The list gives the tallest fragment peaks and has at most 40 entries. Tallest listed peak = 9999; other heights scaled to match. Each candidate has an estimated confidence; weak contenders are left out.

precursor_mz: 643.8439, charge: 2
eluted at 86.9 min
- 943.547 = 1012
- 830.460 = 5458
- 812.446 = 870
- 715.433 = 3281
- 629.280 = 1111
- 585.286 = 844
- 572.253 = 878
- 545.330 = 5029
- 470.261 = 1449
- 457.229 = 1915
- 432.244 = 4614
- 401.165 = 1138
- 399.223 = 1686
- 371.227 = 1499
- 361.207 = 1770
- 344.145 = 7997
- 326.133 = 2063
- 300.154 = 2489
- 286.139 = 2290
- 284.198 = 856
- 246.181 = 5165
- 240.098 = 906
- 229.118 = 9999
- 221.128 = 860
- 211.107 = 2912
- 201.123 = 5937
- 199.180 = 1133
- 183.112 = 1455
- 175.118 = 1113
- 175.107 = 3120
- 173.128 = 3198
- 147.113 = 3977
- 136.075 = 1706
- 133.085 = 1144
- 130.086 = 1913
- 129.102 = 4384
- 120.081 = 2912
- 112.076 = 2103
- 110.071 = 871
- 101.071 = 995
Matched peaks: 129.102 = y1-H2O, 130.086 = y1-NH3, 147.113 = y1, 201.123 = a2, 211.107 = b2-H2O, 229.118 = b2, 246.181 = y2, 284.198 = int. GII, 286.139 = int. LDG, 300.154 = int. IAD, 326.133 = b3-H2O, 344.145 = b3, 361.207 = y3, 399.223 = int. LDGI, 401.165 = int. DLDG, 432.244 = y4, 457.229 = b4, 545.330 = y5, 572.253 = b5, 629.280 = b6, 715.433 = y7, 812.446 = y8-H2O, 830.460 = y8, 943.547 = y9
Proposed sequence: (fo)-SLDLDGIIADVK (very likely)
Chemical formula: C56H95N13O21
Calculated mass: 1285.6765 Da
Precursor mass error: -2.6 ppm
Explained intensity: 76%
Backbone bonds with an ion: 10 of 11
Residues the ladder does not order: S1-L2

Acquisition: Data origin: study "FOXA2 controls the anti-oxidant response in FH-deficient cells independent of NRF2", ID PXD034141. Source organism: Mus musculus. Sample conditions: strain: Fh1fl/fl cell line; material: cells; genotype: wild type (Fh1 floxed); time: 48 hours culture; extract: RIME immunoprecipitation, on-bead tryptic digest. The sample was digested using trypsin. The spectra come from Q Exactive HF, and fragmentation was by HCD.